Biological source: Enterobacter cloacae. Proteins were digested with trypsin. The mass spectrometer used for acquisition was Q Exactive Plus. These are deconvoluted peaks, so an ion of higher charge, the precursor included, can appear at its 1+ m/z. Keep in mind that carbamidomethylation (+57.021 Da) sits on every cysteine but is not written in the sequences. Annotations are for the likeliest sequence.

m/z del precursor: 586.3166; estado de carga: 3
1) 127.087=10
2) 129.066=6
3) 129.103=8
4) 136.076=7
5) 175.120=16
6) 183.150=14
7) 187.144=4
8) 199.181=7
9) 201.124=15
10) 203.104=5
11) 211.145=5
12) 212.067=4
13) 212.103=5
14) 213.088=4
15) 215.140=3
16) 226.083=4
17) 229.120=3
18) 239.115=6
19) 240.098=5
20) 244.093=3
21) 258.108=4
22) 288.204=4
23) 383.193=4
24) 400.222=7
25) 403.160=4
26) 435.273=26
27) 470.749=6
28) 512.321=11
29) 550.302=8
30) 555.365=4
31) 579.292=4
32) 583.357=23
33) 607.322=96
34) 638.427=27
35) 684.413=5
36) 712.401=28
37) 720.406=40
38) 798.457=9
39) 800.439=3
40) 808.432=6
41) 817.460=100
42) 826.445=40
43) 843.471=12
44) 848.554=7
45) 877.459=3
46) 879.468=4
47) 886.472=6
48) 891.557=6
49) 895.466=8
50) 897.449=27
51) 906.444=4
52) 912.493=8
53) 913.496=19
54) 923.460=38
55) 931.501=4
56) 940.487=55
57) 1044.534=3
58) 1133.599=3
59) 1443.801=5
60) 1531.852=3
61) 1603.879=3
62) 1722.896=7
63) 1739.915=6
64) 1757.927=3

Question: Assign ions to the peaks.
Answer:
mz,ion
175.120,y1
288.204,y2
435.273,y3
550.302,y4
607.322,y5
720.406,y6
817.460,y7
931.501,y8
512.321,b4
583.357,b5
712.401,b6
826.445,b7
940.487,b8
470.749,b8²⁺
800.439,y7-NH3
913.496,y8-H2O
127.087,b2-NH3²⁺
808.432,b7-H2O
923.460,b8-NH3
1133.599,b10-NH3
555.365,a5
684.413,a6
798.457,a7
912.493,a8
183.150,internal PL-CO
211.145,internal PL
212.103,internal NP
226.083,internal EN-H2O
244.093,internal EN
383.193,internal PLGD

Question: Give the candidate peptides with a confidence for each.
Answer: LRELAENNPLGDFLR
How sure: 0.99

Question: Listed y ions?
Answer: y1, y2, y3, y4, y5, y6, y7 and y8.

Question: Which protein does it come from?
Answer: Protein FdhE homolog (fdhE, A0A377LQ54), residues 41 to 55.

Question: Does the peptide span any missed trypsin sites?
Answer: The enzyme failed to cut after R2, giving a count of 1.

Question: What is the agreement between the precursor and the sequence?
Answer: Computed m/z 586.3162, giving +0.7 ppm error.